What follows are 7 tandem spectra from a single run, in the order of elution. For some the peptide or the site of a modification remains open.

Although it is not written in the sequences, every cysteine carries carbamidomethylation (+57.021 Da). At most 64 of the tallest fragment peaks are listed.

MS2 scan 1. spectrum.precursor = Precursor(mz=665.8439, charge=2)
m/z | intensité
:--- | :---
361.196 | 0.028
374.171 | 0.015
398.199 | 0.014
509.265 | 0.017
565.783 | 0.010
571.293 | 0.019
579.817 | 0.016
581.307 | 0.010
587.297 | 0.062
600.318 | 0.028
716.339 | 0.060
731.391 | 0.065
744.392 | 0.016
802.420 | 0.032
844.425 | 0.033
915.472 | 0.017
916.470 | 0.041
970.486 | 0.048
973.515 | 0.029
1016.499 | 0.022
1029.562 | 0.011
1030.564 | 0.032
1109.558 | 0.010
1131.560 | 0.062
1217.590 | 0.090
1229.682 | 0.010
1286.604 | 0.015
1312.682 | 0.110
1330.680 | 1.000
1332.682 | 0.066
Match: ISNTAKEPEWR
Estimated probability: 99%
Chemical formula: C58H91N17O19 | Intensity explained: 70%
Peaks accounted for:
- 361.20: y2
- 398.20: b4-H2O
- 565.78: y9^2+
- 587.30: y4
- 716.34: y5
- 744.39: b7
- 844.43: y6
- 915.47: y7
- 970.49: b9
- 1016.50: y8
- 1217.59: y10
- 1330.68: parent

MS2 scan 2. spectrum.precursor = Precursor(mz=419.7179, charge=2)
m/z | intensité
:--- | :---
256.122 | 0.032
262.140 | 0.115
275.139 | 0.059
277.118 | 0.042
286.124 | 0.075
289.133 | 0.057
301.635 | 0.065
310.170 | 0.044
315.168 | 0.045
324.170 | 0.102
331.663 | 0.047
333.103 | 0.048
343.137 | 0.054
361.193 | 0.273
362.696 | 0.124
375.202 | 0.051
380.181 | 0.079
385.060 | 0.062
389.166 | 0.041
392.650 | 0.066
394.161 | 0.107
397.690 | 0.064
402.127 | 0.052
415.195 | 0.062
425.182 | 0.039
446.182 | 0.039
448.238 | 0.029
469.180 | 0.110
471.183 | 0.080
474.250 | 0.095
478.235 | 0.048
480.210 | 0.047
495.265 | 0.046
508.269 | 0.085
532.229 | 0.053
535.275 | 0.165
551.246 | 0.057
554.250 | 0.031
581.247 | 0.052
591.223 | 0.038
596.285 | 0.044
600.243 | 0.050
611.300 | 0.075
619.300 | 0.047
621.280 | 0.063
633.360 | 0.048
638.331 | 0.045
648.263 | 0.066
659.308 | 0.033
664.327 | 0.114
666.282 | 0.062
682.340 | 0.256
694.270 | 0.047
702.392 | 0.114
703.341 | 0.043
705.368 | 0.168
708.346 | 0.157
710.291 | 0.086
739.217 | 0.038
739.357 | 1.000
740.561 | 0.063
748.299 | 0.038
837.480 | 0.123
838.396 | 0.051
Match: VGFSSVDK
Estimated probability: 99%
Chemical formula: C37H59N9O13 | Intensity explained: 32% | Protein match: Uncharacterized protein (SAMN05444388_104105, A0A1M5MAK4)
Peaks accounted for:
- 262.14: y2
- 389.17: SSVD internal
- 448.24: y4
- 478.24: b5
- 535.28: y5
- 664.33: y6-H2O
- 682.34: y6
- 739.36: y7

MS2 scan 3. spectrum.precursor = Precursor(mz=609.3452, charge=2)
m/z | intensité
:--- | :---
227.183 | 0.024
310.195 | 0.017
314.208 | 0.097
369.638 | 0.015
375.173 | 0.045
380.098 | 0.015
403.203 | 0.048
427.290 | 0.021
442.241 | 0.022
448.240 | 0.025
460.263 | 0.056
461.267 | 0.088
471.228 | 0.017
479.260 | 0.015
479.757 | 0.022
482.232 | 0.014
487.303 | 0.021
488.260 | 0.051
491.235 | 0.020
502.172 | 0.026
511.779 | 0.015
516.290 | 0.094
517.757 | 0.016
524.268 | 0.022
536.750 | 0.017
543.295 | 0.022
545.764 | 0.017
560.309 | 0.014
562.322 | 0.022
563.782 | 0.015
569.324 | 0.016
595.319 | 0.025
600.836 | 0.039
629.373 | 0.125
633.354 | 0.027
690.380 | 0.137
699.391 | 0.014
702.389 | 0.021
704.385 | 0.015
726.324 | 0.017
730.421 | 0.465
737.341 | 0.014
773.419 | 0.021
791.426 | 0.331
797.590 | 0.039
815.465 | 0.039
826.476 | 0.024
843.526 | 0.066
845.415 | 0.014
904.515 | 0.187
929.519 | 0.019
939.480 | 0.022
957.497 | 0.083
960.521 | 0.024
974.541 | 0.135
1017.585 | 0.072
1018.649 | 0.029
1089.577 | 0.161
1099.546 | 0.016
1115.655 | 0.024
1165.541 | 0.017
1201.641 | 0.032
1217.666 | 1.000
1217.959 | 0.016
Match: KDMITLLNNR
Estimated probability: 90%
Chemical formula: C51H92N16O16S | Intensity explained: 55%
Peaks accounted for:
- 375.17: b3
- 403.20: y3
- 460.26: a4
- 471.23: b4-NH3
- 479.26: y8-NH3^2+
- 488.26: b4
- 516.29: y4
- 629.37: y5
- 702.39: b6
- 730.42: y6
- 815.47: b7
- 826.48: y7-NH3
- 929.52: b8
- 974.54: y8
- 1089.58: y9
- 1217.67: parent

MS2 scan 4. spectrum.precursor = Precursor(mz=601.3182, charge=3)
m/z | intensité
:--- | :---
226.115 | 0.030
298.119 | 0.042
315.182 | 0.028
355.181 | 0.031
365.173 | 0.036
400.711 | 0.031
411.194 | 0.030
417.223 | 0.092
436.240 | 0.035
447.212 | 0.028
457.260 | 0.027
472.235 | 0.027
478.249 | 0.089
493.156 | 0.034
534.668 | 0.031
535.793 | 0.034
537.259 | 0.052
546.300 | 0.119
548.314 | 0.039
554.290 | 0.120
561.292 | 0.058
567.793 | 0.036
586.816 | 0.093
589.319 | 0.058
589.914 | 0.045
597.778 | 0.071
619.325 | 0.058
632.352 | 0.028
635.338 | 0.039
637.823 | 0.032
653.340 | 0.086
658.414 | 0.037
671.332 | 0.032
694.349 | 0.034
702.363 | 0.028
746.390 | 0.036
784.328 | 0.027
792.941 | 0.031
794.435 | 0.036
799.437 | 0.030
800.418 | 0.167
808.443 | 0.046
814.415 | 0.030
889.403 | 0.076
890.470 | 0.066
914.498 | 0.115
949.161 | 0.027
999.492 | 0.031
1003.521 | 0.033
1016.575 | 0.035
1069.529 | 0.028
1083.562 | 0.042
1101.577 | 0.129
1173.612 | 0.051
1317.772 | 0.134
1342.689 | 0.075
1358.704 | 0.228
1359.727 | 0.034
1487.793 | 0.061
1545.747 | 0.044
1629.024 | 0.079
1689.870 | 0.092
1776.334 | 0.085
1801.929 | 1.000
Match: LSDKWATSLFVHGNAR
Estimated probability: 50%
Competing matches: ISDKWATSLFVHGNAR (50%)
The I/L forms fit the peaks equally well.
Peaks accounted for under the best match:
- 400.71: y7^2+
- 417.22: y4
- 457.26: y8^2+
- 537.26: y5-NH3
- 554.29: y5
- 586.82: y11^2+
- 653.34: y6
- 671.33: y12-NH3^2+
- 800.42: y7
- 814.42: b15^2+
- 1083.56: y10-H2O
- 1101.58: y10
- 1358.70: y12

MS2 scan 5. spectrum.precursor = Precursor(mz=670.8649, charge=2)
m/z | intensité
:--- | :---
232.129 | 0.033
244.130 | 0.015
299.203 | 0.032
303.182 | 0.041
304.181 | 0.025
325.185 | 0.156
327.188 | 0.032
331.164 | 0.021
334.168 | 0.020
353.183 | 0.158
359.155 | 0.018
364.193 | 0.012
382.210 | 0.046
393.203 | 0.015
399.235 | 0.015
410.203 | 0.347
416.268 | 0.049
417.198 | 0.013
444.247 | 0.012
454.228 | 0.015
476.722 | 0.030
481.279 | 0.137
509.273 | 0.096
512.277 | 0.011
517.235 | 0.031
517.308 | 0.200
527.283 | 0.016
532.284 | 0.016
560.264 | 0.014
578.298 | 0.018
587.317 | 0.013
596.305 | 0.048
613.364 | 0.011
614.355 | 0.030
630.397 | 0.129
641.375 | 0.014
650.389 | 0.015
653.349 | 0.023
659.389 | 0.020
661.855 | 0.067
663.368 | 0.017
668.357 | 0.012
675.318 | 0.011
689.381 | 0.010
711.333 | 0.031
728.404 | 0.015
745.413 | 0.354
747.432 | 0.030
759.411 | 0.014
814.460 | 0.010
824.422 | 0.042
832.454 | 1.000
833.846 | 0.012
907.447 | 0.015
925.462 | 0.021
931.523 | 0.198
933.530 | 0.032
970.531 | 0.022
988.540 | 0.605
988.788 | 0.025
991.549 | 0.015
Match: [-17.0265]-QAGLGVSDITLAGR
Estimated probability: 99%
Chemical formula: C57H97N17O20 | Intensity explained: 86% | Protein match: SusC-like TonB-dependent receptor (Fjoh_2043, A5FI95)
Peaks accounted for:
- 244.13: GVS internal
- 303.18: y3
- 325.19: a4
- 353.18: b4
- 359.16: GVSD internal
- 382.21: a5
- 399.24: y4-NH3
- 410.20: b5
- 416.27: y4
- 417.20: SDIT internal
- 481.28: a6
- 509.27: b6
- 517.31: y5
- 578.30: b7-H2O
- 596.31: b7
- 613.36: y6-NH3
- 630.40: y6
- 661.86: parent-H2O^2+
- 711.33: b8
- 728.40: y7-NH3
- 745.41: y7
- 824.42: b9
- 832.45: y8
- 907.45: b10-H2O
- 925.46: b10
- 931.52: y9
- 970.53: y10-H2O
- 988.54: y10

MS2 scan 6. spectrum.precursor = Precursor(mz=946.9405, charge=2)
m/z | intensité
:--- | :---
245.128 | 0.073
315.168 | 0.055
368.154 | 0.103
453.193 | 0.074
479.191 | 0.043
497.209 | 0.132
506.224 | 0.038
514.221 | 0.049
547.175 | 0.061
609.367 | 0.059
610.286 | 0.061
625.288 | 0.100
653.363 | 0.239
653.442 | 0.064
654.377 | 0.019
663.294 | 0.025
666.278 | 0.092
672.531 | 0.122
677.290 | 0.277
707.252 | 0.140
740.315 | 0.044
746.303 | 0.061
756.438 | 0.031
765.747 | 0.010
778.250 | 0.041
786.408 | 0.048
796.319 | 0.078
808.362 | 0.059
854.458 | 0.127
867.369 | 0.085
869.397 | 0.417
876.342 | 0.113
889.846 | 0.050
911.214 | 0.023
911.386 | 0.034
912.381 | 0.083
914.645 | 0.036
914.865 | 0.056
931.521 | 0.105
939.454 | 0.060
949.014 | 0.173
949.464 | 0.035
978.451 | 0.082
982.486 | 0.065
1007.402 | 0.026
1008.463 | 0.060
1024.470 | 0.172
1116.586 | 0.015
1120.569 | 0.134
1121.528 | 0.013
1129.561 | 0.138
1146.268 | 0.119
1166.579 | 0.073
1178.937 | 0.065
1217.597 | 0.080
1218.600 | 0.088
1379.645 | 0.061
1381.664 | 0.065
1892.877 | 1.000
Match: VGNNEYSFIPFEYEGK
Estimated probability: 90%
Chemical formula: C88H121N19O28 | Intensity explained: 45% | Protein match: SMI1/KNR4 family protein (SAMN05444388_11049, A0A1M5SLN3)
Peaks accounted for:
- 315.17: y3-H2O
- 368.15: b4-NH3
- 514.22: b5
- 625.29: y5
- 666.28: PFEYE internal
- 677.29: b6
- 746.30: b7-H2O
- 869.40: y7
- 911.39: b8
- 982.49: y8
- 1024.47: b9
- 1121.53: b10
- 1129.56: y9
- 1379.65: y11
- 1892.88: parent

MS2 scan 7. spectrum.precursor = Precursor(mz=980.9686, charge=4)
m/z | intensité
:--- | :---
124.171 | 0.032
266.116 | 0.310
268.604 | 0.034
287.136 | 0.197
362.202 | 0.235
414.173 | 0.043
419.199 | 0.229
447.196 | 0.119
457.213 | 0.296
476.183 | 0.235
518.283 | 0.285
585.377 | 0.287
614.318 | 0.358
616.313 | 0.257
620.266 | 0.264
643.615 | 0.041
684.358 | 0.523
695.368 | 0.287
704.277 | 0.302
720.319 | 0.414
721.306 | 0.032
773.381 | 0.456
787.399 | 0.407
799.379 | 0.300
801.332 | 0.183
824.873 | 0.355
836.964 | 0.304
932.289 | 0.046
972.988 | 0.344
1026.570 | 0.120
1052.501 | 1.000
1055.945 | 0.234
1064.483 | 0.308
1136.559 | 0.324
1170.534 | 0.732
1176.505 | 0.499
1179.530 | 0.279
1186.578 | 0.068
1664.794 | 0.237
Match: FLAWDSWSAMPYDATTIQTATPATLEAGNDYVAQSK
Estimated probability: 60%
Peaks accounted for:
- 287.14: AQS internal
- 362.20: y3
- 518.28: b4
- 695.37: y6
- 773.38: y15-H2O^2+
- 1052.50: y10
- 1064.48: b9
- 1664.79: y16

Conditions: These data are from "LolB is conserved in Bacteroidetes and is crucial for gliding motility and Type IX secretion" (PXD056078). Species sampled: Flavobacterium johnsoniae. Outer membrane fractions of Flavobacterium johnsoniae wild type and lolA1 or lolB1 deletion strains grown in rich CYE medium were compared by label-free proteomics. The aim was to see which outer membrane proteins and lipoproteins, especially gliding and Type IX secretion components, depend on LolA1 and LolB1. Proteolysis: trypsin. The instrument was timsTOF Pro.